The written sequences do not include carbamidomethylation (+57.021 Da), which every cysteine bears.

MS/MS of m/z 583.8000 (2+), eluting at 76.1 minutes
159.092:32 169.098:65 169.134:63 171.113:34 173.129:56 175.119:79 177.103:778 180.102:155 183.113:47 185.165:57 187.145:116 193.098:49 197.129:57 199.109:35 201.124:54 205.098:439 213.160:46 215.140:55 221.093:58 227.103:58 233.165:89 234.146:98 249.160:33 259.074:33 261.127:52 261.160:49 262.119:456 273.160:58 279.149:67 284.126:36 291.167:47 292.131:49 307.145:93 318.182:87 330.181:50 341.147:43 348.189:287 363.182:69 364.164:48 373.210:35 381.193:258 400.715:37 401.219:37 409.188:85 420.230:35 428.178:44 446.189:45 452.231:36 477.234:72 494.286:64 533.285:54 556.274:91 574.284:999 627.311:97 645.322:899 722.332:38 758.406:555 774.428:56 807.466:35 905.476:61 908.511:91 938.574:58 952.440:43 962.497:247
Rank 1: none found
Precursor neutral mass: 1165.585 Da

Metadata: Digestion enzyme: trypsin. For these measurements the instrument was Q Exactive.